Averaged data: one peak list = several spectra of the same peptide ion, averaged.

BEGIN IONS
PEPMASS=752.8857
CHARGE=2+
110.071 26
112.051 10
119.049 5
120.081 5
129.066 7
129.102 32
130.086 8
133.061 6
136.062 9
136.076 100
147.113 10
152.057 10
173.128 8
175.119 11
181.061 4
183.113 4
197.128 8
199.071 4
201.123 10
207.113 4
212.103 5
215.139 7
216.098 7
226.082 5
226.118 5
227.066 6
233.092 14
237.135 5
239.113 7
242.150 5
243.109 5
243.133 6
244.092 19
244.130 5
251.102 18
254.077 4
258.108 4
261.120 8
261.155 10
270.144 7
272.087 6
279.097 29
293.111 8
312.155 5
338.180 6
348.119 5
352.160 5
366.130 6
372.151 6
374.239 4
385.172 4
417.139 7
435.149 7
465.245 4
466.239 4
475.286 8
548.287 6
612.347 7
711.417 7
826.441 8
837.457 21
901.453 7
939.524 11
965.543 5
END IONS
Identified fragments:
m/z 147.113: y1
m/z 261.155: y2
m/z 374.239: y3
m/z 475.286: y4
m/z 612.347: y5
m/z 711.417: y6
m/z 826.441: y7
m/z 939.524: y8
m/z 279.097: b2
m/z 366.130: b3
m/z 129.102: y1-H2O
m/z 130.086: y1-NH3
m/z 244.130: y2-NH3
m/z 348.119: b3-H2O
m/z 435.149: b4-H2O
m/z 251.102: a2
m/z 173.128: internal-SI-CO
m/z 183.113: internal-SI-H2O
m/z 197.128: internal-TL-H2O
m/z 201.123: internal-SI
m/z 215.139: internal-TL
m/z 237.135: internal-VH
m/z 239.113: internal-HT
m/z 338.180: internal-VHT
m/z 352.160: internal-DVH
m/z 465.245: internal-LDVH
m/z 466.239: internal-HTLN
m/z 110.071: H immonium
m/z 136.076: Y immonium
Interpretation: YDSSILDVHTLNK
Assignment confidence: very high
Modified residues: none; Formula: C66H105N17O23; Calculated monoisotopic mass: 1503.7569 Da; Cleavages seen: 10 of 12; Residues the ladder does not order: Y1-D2, S4-I5

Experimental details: Material from Escherichia coli was analysed. Fragmentation method: HCD.